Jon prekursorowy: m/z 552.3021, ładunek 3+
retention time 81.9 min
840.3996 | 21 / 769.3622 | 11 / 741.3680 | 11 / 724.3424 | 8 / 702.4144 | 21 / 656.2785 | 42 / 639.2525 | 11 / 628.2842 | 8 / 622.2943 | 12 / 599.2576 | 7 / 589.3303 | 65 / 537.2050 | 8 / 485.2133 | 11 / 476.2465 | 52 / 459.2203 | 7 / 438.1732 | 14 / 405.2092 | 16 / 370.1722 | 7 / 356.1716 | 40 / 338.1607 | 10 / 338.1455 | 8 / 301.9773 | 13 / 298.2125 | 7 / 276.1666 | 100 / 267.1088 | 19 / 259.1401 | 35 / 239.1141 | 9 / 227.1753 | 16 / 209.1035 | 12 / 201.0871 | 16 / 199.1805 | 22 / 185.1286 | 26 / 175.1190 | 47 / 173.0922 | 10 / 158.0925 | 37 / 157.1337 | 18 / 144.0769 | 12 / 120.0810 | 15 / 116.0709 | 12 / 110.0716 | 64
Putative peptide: FAHENGIALIIAETR
Estimated probability: 0.99
Chemical formula: C74H119N21O22
Error: +0.4 ppm
Matched intensity: 92%
Backbone bonds with an ion: 12 of 14
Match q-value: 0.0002
Taxon: Drosophila melanogaster
Neutral mass: 1653.884 Da
Order taken from the database: F1-H3
Assigned peaks: 110.0716 = imm H, 120.0810 = imm F, 157.1337 = internal-IA-CO, 158.0925 = y1-NH3, 173.0922 = internal-AE-CO, 175.1190 = y1, 185.1286 = internal-IA, 199.1805 = internal-LI-CO, 201.0871 = internal-AE, 209.1035 = internal-AH, 227.1753 = internal-LI, 239.1141 = internal-HE-CO, 259.1401 = y2-NH3, 267.1088 = internal-HE, 276.1666 = y2, 298.2125 = internal-IAL, 338.1455 = internal-AHE, 338.1607 = b3-H2O, 356.1716 = b3, 405.2092 = y3, 438.1732 = internal-HENG, 459.2203 = y4-NH3, 476.2465 = y4, 485.2133 = b4, 589.3303 = y5, 599.2576 = b5, 628.2842 = a6, 639.2525 = b6-NH3, 656.2785 = b6, 702.4144 = y6, 741.3680 = a7, 769.3622 = b7, 840.3996 = b8

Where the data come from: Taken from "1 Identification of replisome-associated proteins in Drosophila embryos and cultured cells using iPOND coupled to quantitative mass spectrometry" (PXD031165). Biological source: Drosophila melanogaster. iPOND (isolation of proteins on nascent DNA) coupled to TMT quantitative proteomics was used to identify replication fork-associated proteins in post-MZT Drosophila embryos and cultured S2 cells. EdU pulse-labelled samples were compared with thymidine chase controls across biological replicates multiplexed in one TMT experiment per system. Conditions of this sample: material: whole embryos; time: 3-5 h after egg laying (post-MZT); extract: iPOND streptavidin pull-down of EdU-labelled nascent chromatin; multiplexed conditions: EdU pulse and thymidine chase replicates. Proteins were cut into peptides with trypsin. Fragmentation used: HCD.